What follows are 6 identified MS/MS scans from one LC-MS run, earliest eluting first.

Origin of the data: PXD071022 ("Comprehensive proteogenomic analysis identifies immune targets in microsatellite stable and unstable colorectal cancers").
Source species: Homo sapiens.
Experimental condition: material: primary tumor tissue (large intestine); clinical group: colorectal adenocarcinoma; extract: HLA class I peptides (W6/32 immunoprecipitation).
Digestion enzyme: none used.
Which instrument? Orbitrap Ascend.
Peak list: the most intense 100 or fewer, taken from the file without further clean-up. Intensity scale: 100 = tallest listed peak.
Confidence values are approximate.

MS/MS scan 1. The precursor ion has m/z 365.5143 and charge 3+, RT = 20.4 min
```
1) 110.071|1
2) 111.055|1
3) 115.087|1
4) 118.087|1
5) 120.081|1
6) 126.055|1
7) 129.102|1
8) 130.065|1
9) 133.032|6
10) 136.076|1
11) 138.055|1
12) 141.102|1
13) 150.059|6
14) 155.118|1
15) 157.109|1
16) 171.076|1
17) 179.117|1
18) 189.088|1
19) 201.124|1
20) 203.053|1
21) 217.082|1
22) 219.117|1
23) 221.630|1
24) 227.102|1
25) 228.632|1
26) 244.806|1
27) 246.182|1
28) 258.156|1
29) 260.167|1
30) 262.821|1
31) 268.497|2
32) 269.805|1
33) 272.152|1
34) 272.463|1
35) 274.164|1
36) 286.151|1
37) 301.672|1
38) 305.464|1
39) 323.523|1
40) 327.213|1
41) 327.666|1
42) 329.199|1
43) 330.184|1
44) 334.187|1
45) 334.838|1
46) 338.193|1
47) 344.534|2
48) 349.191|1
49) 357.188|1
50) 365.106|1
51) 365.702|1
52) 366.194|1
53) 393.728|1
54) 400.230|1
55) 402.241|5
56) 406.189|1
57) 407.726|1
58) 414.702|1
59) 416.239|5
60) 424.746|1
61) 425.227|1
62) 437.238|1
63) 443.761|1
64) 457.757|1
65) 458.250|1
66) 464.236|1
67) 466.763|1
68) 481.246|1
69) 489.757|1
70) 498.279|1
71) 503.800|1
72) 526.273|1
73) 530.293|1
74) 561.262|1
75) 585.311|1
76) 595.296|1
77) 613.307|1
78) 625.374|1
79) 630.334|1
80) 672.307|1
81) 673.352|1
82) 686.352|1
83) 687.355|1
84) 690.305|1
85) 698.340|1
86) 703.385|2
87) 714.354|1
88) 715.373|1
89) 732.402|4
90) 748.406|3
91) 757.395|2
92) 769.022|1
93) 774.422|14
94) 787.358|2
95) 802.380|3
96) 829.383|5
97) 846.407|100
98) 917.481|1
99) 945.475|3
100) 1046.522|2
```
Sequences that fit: {"RERTSTDVM": 0.90}
Monoisotopic mass: 1093.5186 Da
Protein's organism: Homo sapiens
Annotation:
y1	150.059
internal TS-H2O	171.076
internal TS	189.088
internal TD	217.082
b3++	221.630
a2	258.156
b4++	272.152
b2	286.151
b6-H2O++	357.188
b7-H2O++	414.702
b3-NH3	425.227
b8-H2O++	464.236
b4-NH3	526.273
b5-NH3	613.307
b5	630.334
b6-NH3	714.354
b7-NH3	829.383
b7	846.407
a8	917.481
b8	945.475

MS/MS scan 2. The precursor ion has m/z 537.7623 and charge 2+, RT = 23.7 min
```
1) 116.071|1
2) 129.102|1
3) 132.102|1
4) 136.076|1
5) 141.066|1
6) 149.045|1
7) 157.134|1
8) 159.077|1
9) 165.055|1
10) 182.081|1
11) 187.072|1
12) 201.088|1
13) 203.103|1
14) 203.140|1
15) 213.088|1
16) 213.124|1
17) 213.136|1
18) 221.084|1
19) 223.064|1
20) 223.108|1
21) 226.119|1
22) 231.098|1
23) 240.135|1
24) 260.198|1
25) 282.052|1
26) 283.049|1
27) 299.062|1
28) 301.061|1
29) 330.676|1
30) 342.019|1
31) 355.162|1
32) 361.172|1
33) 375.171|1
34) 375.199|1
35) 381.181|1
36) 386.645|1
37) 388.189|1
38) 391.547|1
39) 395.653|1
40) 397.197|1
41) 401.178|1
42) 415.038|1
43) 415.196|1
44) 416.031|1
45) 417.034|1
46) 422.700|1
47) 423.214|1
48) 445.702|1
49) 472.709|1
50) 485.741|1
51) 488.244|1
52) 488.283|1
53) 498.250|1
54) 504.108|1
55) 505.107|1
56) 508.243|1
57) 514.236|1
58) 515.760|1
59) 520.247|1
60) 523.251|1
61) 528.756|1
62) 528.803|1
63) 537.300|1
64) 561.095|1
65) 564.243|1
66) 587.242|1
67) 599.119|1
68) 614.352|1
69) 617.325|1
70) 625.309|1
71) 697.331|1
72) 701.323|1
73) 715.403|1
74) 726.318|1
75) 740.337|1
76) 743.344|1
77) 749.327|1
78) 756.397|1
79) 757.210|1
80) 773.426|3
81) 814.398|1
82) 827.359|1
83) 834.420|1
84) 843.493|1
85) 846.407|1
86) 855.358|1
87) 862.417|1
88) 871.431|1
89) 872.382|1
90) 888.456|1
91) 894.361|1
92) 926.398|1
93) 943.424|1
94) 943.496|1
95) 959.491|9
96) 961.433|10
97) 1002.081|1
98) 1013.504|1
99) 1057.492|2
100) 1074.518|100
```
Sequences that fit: {"DADREREAI": 0.90}
Monoisotopic mass: 1073.5102 Da
Protein's organism: Homo sapiens
Annotation:
y1	132.102
a2	159.077
b2	187.072
y2	203.140
y4	488.283
p-H2O++	528.756
b5	587.242
y5	617.325
b6-NH3	726.318
b6	743.344
y6-NH3	756.397
y6	773.426
b7-NH3	855.358
y7-NH3	871.431
b7	872.382
y7	888.456
b8-NH3	926.398
b8	943.424
y8	959.491
p	1074.518

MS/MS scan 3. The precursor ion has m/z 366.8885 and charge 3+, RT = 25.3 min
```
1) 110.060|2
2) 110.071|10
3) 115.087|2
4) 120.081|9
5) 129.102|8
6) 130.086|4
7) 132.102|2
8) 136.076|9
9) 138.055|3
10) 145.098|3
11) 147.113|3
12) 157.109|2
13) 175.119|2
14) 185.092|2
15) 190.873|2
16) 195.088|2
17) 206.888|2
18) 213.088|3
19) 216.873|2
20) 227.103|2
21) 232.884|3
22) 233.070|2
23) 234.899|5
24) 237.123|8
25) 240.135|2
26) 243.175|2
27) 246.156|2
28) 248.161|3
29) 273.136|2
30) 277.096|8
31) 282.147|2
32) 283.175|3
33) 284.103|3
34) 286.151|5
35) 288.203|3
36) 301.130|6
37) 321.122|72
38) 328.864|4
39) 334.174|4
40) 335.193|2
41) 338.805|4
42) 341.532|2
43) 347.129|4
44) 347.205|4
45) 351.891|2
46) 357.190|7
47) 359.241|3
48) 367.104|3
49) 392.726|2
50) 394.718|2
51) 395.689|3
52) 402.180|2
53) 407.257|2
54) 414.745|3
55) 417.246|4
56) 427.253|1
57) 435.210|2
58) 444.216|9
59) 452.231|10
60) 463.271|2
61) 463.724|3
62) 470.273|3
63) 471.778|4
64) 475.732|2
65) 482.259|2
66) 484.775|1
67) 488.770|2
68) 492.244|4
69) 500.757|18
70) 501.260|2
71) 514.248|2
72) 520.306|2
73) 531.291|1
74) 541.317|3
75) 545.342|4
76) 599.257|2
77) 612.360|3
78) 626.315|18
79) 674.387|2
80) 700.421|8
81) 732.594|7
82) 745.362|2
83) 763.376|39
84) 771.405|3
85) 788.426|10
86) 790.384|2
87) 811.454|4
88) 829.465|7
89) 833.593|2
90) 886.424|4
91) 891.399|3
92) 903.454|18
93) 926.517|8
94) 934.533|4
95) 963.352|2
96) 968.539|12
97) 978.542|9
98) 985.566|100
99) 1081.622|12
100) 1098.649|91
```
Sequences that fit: {"REAINRARL": 0.90}
Monoisotopic mass: 1097.6418 Da
Protein's organism: Homo sapiens
Annotation:
y1	132.102
y6+++	248.161
b2	286.151
y2	288.203
b3	357.190
y3	359.241
y7++	407.257
b4	470.273
y8++	471.778
y5-NH3	612.360
b7	811.454
p	1098.649
Probably co-isolated: VPDNEKERL (3+, m/z 367.20): y3 417.246, y4 545.342, y5 674.387, y6 788.426, y7 903.454

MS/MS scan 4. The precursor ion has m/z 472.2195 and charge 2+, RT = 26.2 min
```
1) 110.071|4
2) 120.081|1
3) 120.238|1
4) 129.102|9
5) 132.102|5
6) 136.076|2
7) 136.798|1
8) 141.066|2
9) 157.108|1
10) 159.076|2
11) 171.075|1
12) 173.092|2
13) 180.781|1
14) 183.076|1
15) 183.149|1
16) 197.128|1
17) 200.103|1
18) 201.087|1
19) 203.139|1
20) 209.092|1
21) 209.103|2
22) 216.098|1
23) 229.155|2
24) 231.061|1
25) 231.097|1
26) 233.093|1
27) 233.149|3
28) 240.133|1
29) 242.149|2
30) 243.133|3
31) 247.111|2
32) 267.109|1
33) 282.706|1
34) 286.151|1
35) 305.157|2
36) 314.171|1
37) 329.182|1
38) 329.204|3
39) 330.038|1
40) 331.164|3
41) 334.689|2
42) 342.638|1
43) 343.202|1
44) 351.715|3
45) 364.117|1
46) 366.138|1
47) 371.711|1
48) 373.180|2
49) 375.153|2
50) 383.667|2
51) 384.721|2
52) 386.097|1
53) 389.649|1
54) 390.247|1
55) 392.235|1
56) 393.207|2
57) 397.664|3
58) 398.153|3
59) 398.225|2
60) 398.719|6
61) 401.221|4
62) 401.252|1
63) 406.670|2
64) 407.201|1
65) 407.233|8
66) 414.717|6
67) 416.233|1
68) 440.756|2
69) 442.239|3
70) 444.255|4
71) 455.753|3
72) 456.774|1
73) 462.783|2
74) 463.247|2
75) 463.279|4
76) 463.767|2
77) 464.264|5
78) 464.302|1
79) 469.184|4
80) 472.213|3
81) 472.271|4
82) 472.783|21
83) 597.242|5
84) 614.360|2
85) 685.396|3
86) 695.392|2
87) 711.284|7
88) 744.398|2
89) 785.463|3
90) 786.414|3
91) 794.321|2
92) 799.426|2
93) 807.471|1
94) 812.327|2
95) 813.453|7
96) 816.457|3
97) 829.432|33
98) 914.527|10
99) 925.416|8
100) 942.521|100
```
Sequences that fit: {"MEHAQNTL": 0.90}
Monoisotopic mass: 942.4229 Da
Protein's organism: Homo sapiens
Annotation:
Imm-H	110.071
y1	132.102
a2	233.093
y2	233.149
y3-H2O	329.182
b7-H2O++	397.664
b7++	406.670
b4	469.184
b5	597.242
b6	711.284
b7-H2O	794.321
b7	812.327

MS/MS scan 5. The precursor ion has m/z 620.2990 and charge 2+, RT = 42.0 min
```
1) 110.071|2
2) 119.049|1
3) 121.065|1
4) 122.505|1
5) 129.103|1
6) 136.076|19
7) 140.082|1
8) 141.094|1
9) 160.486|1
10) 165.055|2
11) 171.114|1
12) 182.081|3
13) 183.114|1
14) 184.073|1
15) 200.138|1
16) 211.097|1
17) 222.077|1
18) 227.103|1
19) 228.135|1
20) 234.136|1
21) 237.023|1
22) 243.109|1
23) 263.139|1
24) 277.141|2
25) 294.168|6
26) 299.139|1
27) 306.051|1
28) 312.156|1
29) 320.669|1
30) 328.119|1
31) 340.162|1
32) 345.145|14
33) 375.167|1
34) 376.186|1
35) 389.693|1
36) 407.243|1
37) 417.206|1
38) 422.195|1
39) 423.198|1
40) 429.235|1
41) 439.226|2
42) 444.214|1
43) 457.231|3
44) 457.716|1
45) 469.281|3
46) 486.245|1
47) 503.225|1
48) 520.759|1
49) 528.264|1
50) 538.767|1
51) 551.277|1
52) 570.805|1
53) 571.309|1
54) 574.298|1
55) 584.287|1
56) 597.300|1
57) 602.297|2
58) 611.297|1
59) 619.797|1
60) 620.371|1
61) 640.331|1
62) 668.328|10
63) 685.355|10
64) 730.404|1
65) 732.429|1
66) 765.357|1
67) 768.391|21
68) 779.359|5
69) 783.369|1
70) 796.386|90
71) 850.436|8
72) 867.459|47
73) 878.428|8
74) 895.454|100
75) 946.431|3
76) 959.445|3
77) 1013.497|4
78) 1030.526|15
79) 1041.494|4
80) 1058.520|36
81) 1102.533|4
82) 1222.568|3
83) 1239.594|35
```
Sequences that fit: {"HRYPNQVYY": 0.99}
Monoisotopic mass: 1238.5833 Da
Protein's organism: Homo sapiens
Annotation:
Imm-H	110.071
Imm-Y	136.076
y1	182.081
internal QV-CO	200.138
internal QV	228.135
internal NQ	243.109
internal VY	263.139
b2-NH3	277.141
b2	294.168
internal PNQ	340.162
y2	345.145
internal YPN	375.167
b6-H2O++	389.693
a3	429.235
y3	444.214
b3	457.231
internal YPNQ	503.225
b8-H2O++	520.759
internal PNQVY	602.297
p-H2O++	611.297
a5	640.331
b5	668.328
a6	768.391
b6-NH3	779.359
y6	783.369
b6	796.386
a7	867.459
b7-NH3	878.428
b7	895.454
y7	946.431
a8	1030.526
b8-NH3	1041.494
b8	1058.520
y8	1102.533
p	1239.594

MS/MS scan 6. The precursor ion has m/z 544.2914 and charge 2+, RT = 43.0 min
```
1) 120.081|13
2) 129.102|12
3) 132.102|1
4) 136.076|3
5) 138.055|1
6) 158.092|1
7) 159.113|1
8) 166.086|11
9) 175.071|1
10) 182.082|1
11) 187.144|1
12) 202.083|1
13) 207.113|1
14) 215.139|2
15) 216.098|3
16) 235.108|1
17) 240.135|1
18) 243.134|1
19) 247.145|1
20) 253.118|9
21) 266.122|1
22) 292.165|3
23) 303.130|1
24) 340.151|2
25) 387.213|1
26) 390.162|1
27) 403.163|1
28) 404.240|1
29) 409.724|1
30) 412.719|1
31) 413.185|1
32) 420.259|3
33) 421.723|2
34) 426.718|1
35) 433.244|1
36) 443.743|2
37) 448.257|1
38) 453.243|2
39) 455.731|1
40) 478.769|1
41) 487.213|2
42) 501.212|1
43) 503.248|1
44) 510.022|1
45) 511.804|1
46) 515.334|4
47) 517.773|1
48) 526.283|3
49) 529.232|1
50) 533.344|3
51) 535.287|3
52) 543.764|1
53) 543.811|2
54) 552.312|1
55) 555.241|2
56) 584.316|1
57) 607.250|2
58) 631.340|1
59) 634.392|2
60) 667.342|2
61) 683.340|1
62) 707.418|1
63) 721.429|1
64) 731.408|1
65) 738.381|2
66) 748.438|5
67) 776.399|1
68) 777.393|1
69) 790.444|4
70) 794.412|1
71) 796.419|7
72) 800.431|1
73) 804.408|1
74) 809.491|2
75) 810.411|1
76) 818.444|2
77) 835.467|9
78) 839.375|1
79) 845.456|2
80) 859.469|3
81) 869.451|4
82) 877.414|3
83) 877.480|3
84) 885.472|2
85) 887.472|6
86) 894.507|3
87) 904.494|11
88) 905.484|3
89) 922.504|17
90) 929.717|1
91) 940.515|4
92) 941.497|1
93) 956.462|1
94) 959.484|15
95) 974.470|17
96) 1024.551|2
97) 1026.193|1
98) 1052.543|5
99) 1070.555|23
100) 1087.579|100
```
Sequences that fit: {"KYKITNSSF": 0.99}
Monoisotopic mass: 1086.5710 Da
Protein's organism: Homo sapiens
Annotation:
Imm-F	120.081
Imm-Y	136.076
y1	166.086
y2-H2O	235.108
y2	253.118
b2	292.165
internal TNS	303.130
y3	340.151
internal TNSS	390.162
b7-NH3++	409.724
b3	420.259
b8-NH3++	453.243
b4-H2O	515.334
b4	533.344
p-H2O++	535.287
y5	555.241
b5	634.392
b6-NH3	731.408
b6	748.438
y7	796.419
b7-NH3	818.444
b7	835.467
a8	894.507
b8-H2O	904.494
b8	922.504
y8	959.484
p	1087.579